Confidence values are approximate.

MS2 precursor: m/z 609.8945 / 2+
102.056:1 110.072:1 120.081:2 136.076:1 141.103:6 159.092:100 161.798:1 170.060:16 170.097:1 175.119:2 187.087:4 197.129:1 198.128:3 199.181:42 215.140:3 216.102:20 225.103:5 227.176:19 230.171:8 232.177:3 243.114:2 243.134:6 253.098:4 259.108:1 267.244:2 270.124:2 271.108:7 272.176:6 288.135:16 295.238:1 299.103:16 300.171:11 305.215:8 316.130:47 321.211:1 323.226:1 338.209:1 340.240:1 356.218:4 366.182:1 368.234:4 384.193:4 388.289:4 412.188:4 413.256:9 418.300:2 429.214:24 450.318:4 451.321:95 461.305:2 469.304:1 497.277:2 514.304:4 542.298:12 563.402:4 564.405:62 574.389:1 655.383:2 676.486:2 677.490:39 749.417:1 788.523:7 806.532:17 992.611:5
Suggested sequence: IIWELIK(tmtpro)
Estimated confidence: 98%
Chemical formula: C54[13C]7H100N10[15N]2O13
Error: +3.0 ppm
Cleavages seen: 5 of 6
Source protein: Isocitrate dehydrogenase [NADP] cytoplasmic (IDH1, O75874)
Precursor neutral mass: 1217.774 Da
Residues whose order the peaks leave open: none
Peak annotations:
102.056 1 immonium E
110.072 1 none
120.081 2 none
136.076 1 none
141.103 6 none
159.092 100 immonium W
161.798 1 none
170.060 16 none
170.097 1 none
175.119 2 none
187.087 4 none
197.129 1 none
198.128 3 none
199.181 42 a2
215.140 3 EL-CO internal
216.102 20 none
225.103 5 none
227.176 19 b2
230.171 8 none
232.177 3 none
243.114 2 none
243.134 6 EL internal
253.098 4 none
259.108 1 none
267.244 2 none
270.124 2 none
271.108 7 none
272.176 6 IW-CO internal
288.135 16 WE-CO internal
295.238 1 none
299.103 16 none
300.171 11 IW internal
305.215 8 intact tag
316.130 47 WE internal
321.211 1 none
323.226 1 none
338.209 1 ELI-H2O internal
340.240 1 none
356.218 4 ELI internal
366.182 1 none
368.234 4 none
384.193 4 none
388.289 4 none
412.188 4 none
413.256 9 b3
418.300 2 none
429.214 24 IWE internal
450.318 4 none
451.321 95 y1
461.305 2 none
469.304 1 none
497.277 2 none
514.304 4 a4
542.298 12 b4
563.402 4 none
564.405 62 y2
574.389 1 none
655.383 2 b5
676.486 2 none
677.490 39 y3
749.417 1 none
788.523 7 y4-H2O
806.532 17 y4
992.611 5 y5

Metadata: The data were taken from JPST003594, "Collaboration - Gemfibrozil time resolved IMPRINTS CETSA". Species: Homo sapiens. Sample conditions: strain: PC3; fraction: 18. The peptides result from digestion with trypsin. Acquisition: HCD on Q Exactive.